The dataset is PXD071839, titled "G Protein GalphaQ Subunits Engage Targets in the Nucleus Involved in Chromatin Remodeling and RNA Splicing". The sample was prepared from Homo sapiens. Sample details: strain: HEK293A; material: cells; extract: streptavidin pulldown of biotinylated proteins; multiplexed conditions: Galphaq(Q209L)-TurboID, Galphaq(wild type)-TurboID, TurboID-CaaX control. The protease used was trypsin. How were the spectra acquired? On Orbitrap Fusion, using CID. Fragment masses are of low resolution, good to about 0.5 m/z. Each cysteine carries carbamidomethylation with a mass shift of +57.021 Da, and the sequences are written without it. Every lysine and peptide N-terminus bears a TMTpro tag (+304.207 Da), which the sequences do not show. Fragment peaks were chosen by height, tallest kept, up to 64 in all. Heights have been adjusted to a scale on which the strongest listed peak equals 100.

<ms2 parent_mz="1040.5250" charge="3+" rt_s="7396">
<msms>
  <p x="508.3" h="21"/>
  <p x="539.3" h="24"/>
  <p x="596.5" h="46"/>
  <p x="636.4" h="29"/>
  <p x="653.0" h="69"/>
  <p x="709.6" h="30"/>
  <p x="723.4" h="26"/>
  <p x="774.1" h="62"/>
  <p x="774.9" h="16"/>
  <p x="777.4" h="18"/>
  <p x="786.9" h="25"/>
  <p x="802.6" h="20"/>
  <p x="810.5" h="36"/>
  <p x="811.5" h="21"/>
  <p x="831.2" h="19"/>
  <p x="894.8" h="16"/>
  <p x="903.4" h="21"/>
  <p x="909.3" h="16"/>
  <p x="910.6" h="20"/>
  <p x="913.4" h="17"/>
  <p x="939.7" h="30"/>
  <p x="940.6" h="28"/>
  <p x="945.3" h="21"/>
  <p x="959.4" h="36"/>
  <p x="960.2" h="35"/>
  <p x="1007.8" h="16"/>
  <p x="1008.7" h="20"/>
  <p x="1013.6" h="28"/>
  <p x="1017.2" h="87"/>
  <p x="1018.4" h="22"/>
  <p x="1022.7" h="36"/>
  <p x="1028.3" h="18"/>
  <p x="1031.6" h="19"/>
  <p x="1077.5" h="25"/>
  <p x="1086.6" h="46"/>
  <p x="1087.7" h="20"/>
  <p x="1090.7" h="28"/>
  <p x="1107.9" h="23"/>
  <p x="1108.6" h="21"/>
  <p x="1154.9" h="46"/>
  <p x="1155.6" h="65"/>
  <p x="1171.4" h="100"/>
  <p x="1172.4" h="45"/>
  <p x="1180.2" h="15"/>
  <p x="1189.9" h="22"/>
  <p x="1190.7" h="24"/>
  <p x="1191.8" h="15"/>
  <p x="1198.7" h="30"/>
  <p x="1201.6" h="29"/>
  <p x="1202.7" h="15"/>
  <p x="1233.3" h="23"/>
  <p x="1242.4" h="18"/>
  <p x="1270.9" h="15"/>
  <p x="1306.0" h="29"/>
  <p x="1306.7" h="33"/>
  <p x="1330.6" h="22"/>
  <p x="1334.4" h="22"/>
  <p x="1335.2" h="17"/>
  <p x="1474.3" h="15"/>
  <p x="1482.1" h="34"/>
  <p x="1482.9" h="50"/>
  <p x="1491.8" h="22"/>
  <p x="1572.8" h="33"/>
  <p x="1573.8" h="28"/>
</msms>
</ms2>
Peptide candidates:
1. EIETYHNLLEGGQEDFESSGAGK at M+1 [0.90]
Modified residues: only the fixed ones; Formula: C123[13C]14H210N30[15N]4O48; Measured neutral mass: 3118.553 Da (M+1 peak); Order not fixed by the main ion series: E1-T4, Y5-H6, G22-K23
Peak identities: 508.3 y(2); 539.3 b(6)++; 596.5 b(7)++; 636.4 y(4); 653.0 b(8)++; 709.6 b(9)++; 723.4 y(5); 774.1 b(10)++; 777.4 b(4); 786.9 y(13)++; 802.6 b(11)++; 810.5 y(6); 811.5 y(6) M+1; 831.2 b(12)++; 939.7 y(7); 959.4 b(14)++; 1017.2 b(15)++; 1077.5 b(6); 1086.6 y(8); 1087.7 y(8) M+1; 1090.7 b(16)++; 1154.9 b(17)++; 1171.4 y(19)++; 1198.7 b(18)++; 1201.6 y(9); 1202.7 y(9) M+1; 1233.3 b(19)-H2O++; 1242.4 b(19)++; 1270.9 b(20)++; 1306.0 b(21)++; 1330.6 y(10); 1572.8 y(13); 1573.8 y(13) M+1